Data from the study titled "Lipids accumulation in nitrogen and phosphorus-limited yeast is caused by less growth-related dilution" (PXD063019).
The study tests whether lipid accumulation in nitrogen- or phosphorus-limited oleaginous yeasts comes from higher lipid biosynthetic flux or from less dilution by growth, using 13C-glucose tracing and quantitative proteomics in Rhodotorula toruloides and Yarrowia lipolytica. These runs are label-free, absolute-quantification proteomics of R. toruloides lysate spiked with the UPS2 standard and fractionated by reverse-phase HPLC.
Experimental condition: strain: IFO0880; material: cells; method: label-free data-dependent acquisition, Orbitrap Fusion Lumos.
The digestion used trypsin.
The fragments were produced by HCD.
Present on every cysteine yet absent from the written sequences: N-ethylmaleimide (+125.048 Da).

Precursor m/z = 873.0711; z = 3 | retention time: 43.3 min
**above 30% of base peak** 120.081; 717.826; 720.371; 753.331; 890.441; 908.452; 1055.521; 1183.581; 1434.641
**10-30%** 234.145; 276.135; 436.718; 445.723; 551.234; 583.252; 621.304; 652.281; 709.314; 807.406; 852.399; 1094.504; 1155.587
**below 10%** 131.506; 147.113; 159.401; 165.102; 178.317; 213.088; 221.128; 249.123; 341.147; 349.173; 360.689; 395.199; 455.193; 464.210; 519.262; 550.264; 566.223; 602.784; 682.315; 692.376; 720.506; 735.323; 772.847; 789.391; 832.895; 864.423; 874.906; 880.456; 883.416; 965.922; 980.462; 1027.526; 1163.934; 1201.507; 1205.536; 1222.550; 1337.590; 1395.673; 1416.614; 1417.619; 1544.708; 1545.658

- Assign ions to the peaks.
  {"y1": 147.113, "y2": 234.145, "y3": 349.173, "y5": 551.234, "y6": 652.281, "y7": 753.331, "y8": 852.399, "y9": 980.462, "y10": 1094.504, "y11": 1222.550, "y12": 1337.590, "y13": 1434.641, "y13++": 717.826, "b4": 550.264, "b5": 621.304, "b6": 720.371, "b6++": 360.689, "b7": 807.406, "b8": 908.452, "b9": 1055.521, "b10": 1183.581, "b12": 1395.673, "b15++": 883.416, "y7-H2O": 735.323, "y11-NH3": 1205.536, "y11-H2O++": 602.784, "y13-NH3": 1417.619, "y13-NH3++": 709.314, "y14-H2O++": 772.847, "b7-H2O": 789.391, "b7-H2O++": 395.199, "b8-H2O": 890.441, "b8-H2O++": 445.723, "b9-H2O++": 519.262, "b15-NH3++": 874.906, "a6": 692.376, "a8": 880.456, "a9": 1027.526, "a10": 1155.587, "int(PD)": 213.088, "int(TF-CO)": 221.128, "int(TF)": 249.123, "int(FQ)": 276.135, "int(QPD)": 341.147, "int(PDQN)": 455.193, "int(PDQNQ)": 583.252, "int(PDQNQV)": 682.315, "imm. F": 120.081}

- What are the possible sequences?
  RYETAVSTFQPDQNQVTTSDDSK (near certain, 99%)

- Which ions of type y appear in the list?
  y1, y2, y3, y5, y6, y7, y8, y9, y10, y11, y12 and y13.

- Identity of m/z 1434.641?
  m/z 1434.641 is identified as y13, representing the last 13 residues (PDQNQVTTSDDSK), charge 1+.

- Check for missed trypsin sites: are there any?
  1 left uncut: after R1.